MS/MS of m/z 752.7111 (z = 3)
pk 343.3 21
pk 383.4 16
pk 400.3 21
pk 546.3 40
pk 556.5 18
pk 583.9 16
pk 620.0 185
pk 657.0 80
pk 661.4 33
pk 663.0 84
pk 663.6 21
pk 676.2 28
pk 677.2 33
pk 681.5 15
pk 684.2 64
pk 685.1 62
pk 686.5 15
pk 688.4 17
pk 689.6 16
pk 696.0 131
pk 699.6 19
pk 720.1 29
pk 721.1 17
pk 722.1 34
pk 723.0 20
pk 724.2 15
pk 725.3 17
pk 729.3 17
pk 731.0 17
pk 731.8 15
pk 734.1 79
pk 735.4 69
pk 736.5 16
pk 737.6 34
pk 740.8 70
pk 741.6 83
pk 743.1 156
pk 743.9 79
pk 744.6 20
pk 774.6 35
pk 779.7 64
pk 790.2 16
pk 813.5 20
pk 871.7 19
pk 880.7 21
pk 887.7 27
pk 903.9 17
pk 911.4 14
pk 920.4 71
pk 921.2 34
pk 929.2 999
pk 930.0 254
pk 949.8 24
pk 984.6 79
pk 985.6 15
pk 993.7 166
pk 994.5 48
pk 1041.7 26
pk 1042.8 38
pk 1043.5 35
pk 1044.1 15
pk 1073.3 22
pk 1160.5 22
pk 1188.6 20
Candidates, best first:
* GNVEPSDDNRVSVILDKNER (very high)
Calculated mass: 2255.1142 Da
Share of listed intensity explained: 50%
Backbone bonds with an ion: 11 of 19
Peaks accounted for: y4 (546.3), y5 (661.4), y6 (774.6), y7 (887.7), y12 2+ (722.1), y13 2+ (779.7), y15 2+ (880.7), y16 2+ (929.2), y16 3+ (620.0), y17 2+ (993.7), y17 3+ (663.0), y18 3+ (696.0), b14 2+ (741.6), b19 2+ (1041.7)

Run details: The study covers Bathymodiolus thermophilus and Bathymodiolus azoricus. Sample conditions: material: gill tissue. Digestion: trypsin. Fragment tolerance: 0.5 m/z.